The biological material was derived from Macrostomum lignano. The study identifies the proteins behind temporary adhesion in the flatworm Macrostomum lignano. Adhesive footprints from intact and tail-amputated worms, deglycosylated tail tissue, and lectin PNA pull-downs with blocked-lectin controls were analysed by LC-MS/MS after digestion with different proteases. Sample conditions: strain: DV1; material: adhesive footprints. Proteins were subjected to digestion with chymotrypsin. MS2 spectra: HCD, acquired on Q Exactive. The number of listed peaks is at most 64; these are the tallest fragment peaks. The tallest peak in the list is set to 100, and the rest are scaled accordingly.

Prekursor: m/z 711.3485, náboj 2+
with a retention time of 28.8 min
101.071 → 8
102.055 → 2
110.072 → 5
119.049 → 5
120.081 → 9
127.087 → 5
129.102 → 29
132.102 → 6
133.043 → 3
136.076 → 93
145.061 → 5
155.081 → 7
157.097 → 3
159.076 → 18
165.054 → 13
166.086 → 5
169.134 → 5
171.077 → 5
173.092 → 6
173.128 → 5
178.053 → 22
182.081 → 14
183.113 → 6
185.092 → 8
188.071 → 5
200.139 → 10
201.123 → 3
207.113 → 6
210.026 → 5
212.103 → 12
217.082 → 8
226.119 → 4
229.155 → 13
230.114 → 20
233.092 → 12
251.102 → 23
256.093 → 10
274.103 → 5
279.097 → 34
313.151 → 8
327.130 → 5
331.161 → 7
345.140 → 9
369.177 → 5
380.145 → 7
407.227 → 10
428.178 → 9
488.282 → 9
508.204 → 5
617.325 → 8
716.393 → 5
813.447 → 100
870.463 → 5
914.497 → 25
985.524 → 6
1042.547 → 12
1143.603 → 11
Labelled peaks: y1+ (132.102); y4+ (488.282); y5+ (617.325); y6+ (716.393); y7+ (813.447); y7++ (407.227); y8+ (914.497); y9+ (985.524); y10+ (1042.547); y11+ (1143.603); b2+ (279.097); b3+ (380.145); b5+ (508.204); a2+ (251.102); AT-H2O internal (155.081); TG internal (159.076); AT internal (173.092); TGA-H2O internal (212.103); DT internal (217.082); TGA internal (230.114); DTG-H2O internal (256.093); DTG internal (274.103); TGAT internal (331.161); DTGA internal (345.140); Imm-E (102.055); Imm-Y (136.076)
Matches:
1. YDTGATPVEREAL | 0.99
PTMs: none
Calculated mass: 1420.6834 Da
Error: -0.7 ppm
Explained intensity: 65%
Bond coverage: 9 of 12
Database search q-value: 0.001
Neutral mass: 1420.682 Da
Order taken from the database: Y1-D2, R10-A12